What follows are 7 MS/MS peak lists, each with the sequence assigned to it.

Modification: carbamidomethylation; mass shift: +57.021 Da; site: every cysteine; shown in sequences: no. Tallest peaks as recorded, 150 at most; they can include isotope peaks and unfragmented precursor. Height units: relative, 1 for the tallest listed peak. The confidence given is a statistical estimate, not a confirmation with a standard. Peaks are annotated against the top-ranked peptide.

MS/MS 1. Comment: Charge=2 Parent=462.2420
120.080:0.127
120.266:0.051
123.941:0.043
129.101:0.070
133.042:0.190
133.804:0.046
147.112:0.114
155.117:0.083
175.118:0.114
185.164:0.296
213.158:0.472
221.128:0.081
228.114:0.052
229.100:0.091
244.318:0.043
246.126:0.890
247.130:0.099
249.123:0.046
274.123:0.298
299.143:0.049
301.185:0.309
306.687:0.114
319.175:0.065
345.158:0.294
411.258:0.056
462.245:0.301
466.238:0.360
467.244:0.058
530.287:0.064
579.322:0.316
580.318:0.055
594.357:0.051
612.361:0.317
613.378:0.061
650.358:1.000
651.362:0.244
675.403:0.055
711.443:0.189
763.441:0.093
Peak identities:
m/z 175.118: y1
m/z 319.175: y3
m/z 466.238: y4
m/z 579.322: y5
m/z 650.358: y6
m/z 763.441: y7
m/z 274.123: b2
m/z 345.158: b3
m/z 133.042: a1
m/z 246.126: a2
m/z 120.080: imm(F)
m/z 247.130: a2 iso1
m/z 467.244: y4 iso1
m/z 651.362: y6 iso1
Assignment: CLAIFGSR
Match probability: 0.99
Other contenders: none
Molecular formula: C40H66N12O11S | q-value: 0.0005

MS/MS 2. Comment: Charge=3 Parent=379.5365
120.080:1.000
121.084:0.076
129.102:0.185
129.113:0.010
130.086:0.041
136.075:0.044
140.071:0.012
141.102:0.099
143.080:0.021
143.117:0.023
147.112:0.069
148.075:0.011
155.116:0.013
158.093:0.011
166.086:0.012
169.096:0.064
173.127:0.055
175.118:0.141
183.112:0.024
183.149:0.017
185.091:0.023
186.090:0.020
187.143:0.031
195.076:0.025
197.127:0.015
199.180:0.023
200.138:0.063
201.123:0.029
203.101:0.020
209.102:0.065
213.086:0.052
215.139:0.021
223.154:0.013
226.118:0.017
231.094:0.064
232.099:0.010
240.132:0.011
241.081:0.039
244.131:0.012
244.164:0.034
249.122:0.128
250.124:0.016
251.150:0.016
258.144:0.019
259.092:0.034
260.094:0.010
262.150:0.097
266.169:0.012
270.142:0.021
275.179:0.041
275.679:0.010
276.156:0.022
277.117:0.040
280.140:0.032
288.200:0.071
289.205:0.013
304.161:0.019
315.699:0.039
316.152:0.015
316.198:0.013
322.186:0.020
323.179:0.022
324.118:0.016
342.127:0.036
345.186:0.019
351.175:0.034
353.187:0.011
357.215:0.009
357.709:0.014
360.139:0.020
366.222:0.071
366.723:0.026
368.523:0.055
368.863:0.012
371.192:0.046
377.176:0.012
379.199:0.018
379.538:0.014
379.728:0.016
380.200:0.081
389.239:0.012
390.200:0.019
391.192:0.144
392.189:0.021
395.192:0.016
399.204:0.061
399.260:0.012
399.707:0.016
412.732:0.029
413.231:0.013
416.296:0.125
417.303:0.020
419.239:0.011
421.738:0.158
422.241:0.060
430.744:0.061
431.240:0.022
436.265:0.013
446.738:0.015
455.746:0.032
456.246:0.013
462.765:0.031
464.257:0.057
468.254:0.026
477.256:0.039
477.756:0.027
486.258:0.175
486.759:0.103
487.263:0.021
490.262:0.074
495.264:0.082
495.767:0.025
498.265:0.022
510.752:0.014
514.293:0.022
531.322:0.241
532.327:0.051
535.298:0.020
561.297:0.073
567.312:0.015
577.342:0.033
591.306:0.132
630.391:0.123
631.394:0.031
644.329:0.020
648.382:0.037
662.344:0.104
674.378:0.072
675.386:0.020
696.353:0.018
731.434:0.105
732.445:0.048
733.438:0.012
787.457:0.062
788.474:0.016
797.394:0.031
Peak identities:
m/z 175.118: y1
m/z 288.200: y2
m/z 416.296: y3
m/z 531.322: y4
m/z 630.391: y5
m/z 315.699: y5++
m/z 731.434: y6
m/z 366.222: y6++
m/z 430.744: y7++
m/z 495.264: y8++
m/z 277.117: b2
m/z 158.093: y1-NH3
m/z 200.138: y3-NH3++
m/z 514.293: y4-NH3
m/z 357.215: y6-H2O++
m/z 357.709: y6-NH3++
m/z 421.738: y7-H2O++
m/z 486.258: y8-H2O++
m/z 249.122: a2
m/z 173.127: TV-CO internal
m/z 183.112: TV-H2O internal
m/z 201.123: TV internal
m/z 203.101: ET-CO internal
m/z 213.086: ET-H2O internal
m/z 231.094: ET internal
m/z 241.081: EE-H2O internal
m/z 259.092: EE internal
m/z 342.127: EET-H2O internal
m/z 360.139: EET internal
m/z 120.080: imm(F)
m/z 129.113: imm(R)
m/z 121.084: imm(F) iso1
m/z 232.099: ET internal iso1
m/z 250.124: a2 iso1
m/z 260.094: EE internal iso1
m/z 289.205: y2 iso1
m/z 316.198: y5++ iso1
m/z 366.723: y6++ iso1
m/z 417.303: y3 iso1
m/z 422.241: y7-H2O++ iso1
m/z 486.759: y8-H2O++ iso1
m/z 487.263: y8-H2O++ iso2
m/z 495.767: y8++ iso1
m/z 532.327: y4 iso1
m/z 631.394: y5 iso1
Assignment: FEETVDKLR
Match probability: 0.99
Other contenders: none
Molecular formula: C50H81N13O17 | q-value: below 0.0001

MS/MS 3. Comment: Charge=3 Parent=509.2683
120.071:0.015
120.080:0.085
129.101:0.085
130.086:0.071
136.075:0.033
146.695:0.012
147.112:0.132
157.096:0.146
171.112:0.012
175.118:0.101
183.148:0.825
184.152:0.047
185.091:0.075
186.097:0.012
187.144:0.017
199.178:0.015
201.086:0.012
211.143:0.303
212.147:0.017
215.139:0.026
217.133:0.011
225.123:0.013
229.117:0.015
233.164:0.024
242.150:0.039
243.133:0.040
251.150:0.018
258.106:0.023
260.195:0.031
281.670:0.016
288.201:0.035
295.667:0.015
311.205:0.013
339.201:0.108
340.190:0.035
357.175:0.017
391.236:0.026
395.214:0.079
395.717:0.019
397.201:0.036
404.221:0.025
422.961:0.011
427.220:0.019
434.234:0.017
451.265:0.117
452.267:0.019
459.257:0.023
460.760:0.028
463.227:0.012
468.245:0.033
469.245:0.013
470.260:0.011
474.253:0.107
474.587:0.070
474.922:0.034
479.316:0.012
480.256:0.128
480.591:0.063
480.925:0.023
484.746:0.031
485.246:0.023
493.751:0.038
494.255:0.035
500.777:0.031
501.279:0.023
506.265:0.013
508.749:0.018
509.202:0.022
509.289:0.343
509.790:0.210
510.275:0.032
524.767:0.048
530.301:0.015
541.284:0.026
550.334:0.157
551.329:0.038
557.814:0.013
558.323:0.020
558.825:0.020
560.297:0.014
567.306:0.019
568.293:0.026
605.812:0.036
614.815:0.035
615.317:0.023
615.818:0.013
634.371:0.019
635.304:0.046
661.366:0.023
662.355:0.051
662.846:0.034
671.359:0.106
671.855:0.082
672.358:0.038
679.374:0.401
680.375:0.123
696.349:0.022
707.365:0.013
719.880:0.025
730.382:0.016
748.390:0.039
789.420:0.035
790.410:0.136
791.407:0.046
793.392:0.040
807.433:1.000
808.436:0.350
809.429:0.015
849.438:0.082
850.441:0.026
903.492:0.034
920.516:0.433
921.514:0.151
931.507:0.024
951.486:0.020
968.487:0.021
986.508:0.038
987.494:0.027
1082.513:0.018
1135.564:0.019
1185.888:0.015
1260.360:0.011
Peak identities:
m/z 147.112: y1
m/z 260.195: y2
m/z 391.236: y3
m/z 506.265: y4
m/z 635.304: y5
m/z 748.390: y6
m/z 849.438: y7
m/z 986.508: y8
m/z 493.751: y8++
m/z 614.815: y10++
m/z 671.359: y11++
m/z 719.880: y12++
m/z 480.256: y12+++
m/z 185.091: b2
m/z 427.220: b4
m/z 1135.564: b10
m/z 568.293: b10++
m/z 129.101: y1-H2O
m/z 130.086: y1-NH3
m/z 730.382: y6-H2O
m/z 968.487: y8-H2O
m/z 484.746: y8-H2O++
m/z 541.284: y9-H2O++
m/z 605.812: y10-H2O++
m/z 662.355: y11-H2O++
m/z 662.846: y11-NH3++
m/z 157.096: a2
m/z 480.591: y12+++ iso1
m/z 480.925: y12+++ iso2
m/z 485.246: y8-H2O++ iso1
m/z 494.255: y8++ iso1
m/z 615.317: y10++ iso1
m/z 615.818: y10++ iso2
m/z 671.855: y11++ iso1
m/z 672.358: y11++ iso2
m/z 850.441: y7 iso1
Assignment: SPLEIHTIEDMIK
Match probability: 0.99
Other contenders: none
Molecular formula: C67H112N16O22S | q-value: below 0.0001

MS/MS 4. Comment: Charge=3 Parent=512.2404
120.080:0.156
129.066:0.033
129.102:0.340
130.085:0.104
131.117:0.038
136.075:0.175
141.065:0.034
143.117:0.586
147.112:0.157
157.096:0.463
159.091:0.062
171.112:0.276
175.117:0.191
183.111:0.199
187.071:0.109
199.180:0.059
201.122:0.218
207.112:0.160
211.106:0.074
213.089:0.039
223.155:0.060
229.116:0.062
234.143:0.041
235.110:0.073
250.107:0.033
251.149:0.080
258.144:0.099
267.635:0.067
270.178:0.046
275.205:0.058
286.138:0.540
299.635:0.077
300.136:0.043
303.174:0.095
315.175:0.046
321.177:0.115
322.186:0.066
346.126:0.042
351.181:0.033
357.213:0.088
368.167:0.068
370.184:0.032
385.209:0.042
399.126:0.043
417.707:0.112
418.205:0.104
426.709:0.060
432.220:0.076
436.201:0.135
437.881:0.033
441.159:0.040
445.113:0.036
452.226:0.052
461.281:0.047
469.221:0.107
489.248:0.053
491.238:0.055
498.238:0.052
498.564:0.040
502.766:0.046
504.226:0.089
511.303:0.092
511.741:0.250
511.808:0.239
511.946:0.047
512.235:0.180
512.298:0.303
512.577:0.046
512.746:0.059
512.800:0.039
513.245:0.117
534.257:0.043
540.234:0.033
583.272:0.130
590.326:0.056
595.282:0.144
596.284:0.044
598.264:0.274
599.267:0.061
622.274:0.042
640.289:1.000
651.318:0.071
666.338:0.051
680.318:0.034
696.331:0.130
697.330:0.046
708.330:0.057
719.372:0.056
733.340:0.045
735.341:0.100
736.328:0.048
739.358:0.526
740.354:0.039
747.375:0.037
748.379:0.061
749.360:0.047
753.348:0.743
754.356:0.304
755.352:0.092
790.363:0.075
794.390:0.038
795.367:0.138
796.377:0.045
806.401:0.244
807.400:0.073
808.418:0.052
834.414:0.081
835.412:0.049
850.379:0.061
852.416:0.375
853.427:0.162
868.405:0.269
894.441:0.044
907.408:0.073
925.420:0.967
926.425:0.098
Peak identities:
m/z 147.112: y1
m/z 275.205: y2
m/z 461.281: y3
m/z 590.326: y4
m/z 719.372: y5
m/z 806.401: y6
m/z 251.149: b2
m/z 322.186: b3
m/z 469.221: b4
m/z 235.110: b4++
m/z 598.264: b5
m/z 299.635: b5++
m/z 129.102: y1-H2O
m/z 130.085: y1-NH3
m/z 351.181: y5-H2O++
m/z 223.155: a2
m/z 512.235: parent+++
m/z 159.091: imm(W)
m/z 300.136: b5++ iso1
m/z 599.267: b5 iso1
m/z 807.400: y6 iso1
Assignment: HLAM(+15.99)EMSEEWKK
Match probability: 0.90
Other contenders: none
Molecular formula: C66H103N17O21S2 | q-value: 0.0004

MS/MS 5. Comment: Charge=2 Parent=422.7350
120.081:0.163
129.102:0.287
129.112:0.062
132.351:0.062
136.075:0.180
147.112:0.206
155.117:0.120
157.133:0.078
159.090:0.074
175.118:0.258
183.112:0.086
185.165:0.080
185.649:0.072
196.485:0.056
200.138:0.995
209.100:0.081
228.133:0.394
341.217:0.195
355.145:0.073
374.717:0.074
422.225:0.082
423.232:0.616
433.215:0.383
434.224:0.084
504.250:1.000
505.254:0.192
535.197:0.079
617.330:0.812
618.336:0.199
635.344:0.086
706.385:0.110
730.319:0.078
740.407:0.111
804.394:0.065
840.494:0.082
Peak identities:
m/z 175.118: y1
m/z 433.215: y5
m/z 504.250: y6
m/z 617.330: y7
m/z 228.133: b2
m/z 341.217: b3
m/z 200.138: a2
m/z 129.112: imm(R)
m/z 505.254: y6 iso1
m/z 618.336: y7 iso1
Assignment: NLLAGGSGR
Match probability: 0.95
Other contenders: none
Molecular formula: C34H61N13O12 | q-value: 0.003

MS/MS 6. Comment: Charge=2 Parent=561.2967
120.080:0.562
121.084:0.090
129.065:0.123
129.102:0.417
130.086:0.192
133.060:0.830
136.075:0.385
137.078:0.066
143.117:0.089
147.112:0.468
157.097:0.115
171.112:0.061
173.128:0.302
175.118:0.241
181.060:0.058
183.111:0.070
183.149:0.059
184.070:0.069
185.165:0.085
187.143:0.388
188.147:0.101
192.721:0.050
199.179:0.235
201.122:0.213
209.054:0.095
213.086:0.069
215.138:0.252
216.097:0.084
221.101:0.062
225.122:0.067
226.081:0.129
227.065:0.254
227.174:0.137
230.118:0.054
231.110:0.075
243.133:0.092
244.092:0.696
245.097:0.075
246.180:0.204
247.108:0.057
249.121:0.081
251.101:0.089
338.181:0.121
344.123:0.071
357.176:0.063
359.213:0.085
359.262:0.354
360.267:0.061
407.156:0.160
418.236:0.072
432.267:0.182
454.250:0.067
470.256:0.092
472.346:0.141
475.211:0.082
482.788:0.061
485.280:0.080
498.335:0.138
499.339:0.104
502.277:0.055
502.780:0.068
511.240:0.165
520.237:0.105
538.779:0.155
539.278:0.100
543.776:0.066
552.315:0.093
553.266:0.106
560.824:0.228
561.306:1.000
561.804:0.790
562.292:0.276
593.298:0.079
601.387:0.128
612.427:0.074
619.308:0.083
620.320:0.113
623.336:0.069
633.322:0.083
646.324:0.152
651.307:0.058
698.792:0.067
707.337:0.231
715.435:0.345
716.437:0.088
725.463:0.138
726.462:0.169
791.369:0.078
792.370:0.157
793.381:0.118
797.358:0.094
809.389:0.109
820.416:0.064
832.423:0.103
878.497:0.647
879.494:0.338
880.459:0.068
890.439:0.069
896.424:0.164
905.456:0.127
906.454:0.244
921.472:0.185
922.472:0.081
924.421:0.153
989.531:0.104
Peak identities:
m/z 147.112: y1
m/z 246.180: y2
m/z 359.262: y3
m/z 472.346: y4
m/z 601.387: y5
m/z 715.435: y6
m/z 878.497: y7
m/z 244.092: b2
m/z 407.156: b3
m/z 129.102: y1-H2O
m/z 130.086: y1-NH3
m/z 989.531: y8-NH3
m/z 226.081: b2-H2O
m/z 227.065: b2-NH3
m/z 216.097: a2
m/z 357.176: NEI internal
m/z 470.256: NEIL internal
m/z 520.237: YNEI internal
m/z 136.075: imm(Y)
m/z 137.078: imm(Y) iso1
m/z 245.097: b2 iso1
m/z 360.267: y3 iso1
m/z 716.437: y6 iso1
m/z 879.494: y7 iso1
Assignment: DQYNEILVK
Match probability: 0.99
Other contenders: none
Molecular formula: C50H80N12O17 | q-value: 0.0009

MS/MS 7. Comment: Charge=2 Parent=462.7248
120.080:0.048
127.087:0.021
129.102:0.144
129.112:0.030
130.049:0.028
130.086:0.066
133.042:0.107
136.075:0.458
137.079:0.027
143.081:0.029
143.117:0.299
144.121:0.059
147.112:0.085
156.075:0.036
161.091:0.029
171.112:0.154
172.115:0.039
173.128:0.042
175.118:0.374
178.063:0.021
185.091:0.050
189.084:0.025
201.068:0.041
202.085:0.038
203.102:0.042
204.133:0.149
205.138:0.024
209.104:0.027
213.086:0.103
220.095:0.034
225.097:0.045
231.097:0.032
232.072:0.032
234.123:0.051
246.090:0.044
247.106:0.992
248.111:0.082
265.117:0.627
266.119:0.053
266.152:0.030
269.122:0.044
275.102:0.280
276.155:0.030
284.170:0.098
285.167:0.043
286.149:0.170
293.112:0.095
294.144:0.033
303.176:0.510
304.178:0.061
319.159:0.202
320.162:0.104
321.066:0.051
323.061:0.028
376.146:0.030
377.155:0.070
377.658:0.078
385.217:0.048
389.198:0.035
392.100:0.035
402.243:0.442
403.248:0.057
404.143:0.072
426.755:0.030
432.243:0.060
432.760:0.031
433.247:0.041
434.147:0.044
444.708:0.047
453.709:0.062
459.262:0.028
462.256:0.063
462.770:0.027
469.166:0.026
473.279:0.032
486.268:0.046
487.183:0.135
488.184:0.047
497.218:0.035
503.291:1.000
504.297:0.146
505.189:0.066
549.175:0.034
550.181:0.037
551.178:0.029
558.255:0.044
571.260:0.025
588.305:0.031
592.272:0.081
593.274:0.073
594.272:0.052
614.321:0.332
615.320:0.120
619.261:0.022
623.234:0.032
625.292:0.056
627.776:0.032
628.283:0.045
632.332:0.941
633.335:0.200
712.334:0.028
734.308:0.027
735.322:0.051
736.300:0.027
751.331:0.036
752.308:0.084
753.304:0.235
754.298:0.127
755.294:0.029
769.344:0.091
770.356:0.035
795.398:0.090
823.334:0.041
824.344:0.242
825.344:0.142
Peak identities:
m/z 175.118: y1
m/z 303.176: y2
m/z 402.243: y3
m/z 503.291: y4
m/z 632.332: y5
m/z 795.398: y6
m/z 293.112: b2
m/z 285.167: y2-H2O
m/z 286.149: y2-NH3
m/z 385.217: y3-NH3
m/z 486.268: y4-NH3
m/z 614.321: y5-H2O
m/z 389.198: y6-H2O++
m/z 275.102: b2-H2O
m/z 404.143: b3-H2O
m/z 505.189: b4-H2O
m/z 265.117: a2
m/z 203.102: ET-CO internal
m/z 213.086: ET-H2O internal
m/z 231.097: ET internal
m/z 129.112: imm(R)
m/z 136.075: imm(Y)
m/z 137.079: imm(Y) iso1
m/z 266.119: a2 iso1
m/z 304.178: y2 iso1
m/z 403.248: y3 iso1
m/z 504.297: y4 iso1
m/z 615.320: y5-H2O iso1
m/z 633.335: y5 iso1
Assignment: EYETVQR
Match probability: 0.99
Other contenders: none
Molecular formula: C39H61N11O15 | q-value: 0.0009

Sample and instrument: The biological material was derived from Caenorhabditis elegans. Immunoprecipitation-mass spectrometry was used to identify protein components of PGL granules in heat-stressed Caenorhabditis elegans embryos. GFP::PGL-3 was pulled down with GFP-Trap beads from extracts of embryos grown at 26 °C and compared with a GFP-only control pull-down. The sample: material: embryos; treatment: heat stress (26 °C); extract: GFP-Trap immunoprecipitation. Cleavage enzyme: trypsin. Instrument: Orbitrap Exploris 480, HCD.